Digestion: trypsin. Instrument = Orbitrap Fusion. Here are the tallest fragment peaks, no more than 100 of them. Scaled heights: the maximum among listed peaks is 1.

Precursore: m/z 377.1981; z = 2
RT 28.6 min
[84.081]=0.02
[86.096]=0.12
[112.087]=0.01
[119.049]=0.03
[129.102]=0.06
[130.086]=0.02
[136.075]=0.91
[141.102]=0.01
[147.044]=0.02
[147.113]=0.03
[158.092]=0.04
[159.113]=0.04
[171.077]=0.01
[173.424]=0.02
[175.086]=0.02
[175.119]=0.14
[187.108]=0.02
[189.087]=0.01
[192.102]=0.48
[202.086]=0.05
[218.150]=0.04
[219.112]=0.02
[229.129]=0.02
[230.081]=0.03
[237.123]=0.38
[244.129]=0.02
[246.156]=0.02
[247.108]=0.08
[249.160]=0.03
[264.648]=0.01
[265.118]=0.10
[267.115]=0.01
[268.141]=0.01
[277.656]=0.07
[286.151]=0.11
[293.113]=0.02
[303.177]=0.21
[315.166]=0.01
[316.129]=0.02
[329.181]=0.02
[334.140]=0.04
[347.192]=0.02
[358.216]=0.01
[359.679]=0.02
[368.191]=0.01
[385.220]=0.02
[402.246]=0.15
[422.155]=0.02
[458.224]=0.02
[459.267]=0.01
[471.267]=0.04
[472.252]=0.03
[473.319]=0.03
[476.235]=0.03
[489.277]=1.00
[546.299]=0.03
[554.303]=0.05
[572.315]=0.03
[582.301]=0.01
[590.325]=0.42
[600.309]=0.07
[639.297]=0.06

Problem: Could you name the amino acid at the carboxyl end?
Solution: That is arginine (R).

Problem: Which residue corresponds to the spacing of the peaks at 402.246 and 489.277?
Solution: Taking the difference yields 87.031, in agreement with serine (S), residue mass 87.032.

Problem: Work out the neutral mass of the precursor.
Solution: 752.382 Da [(m/z − 1.00728) × 2].

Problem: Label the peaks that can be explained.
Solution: 175.119: y1 +R | 246.156: y2 +A | 303.177: y3 +G | 402.246: y4 +V | 489.277: y5 +S | 590.325: y6 +T | 265.118: b2 +YT | 158.092: y1-17 | 229.129: y2-17 | 286.151: y3-17 | 385.220: y4-17 | 471.267: y5-18 | 472.252: y5-17 | 572.315: y6-18 | 247.108: b2-18 | 334.140: b3-18 | 237.123: a2 | 368.191: precursor-18^2 | 159.113: internal-SV-28 | 171.077: internal-TS-18 | 187.108: internal-SV | 189.087: internal-TS | 244.129: internal-SVG | 315.166: internal-SVGA | 112.087: imm. R-17 | 136.075: imm. Y

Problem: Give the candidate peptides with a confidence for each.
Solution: YTSVGAR - 99%

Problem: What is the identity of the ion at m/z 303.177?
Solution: The peak at m/z 303.177 is assigned to y3, which represents the last 3 residues (GAR), charge 1+.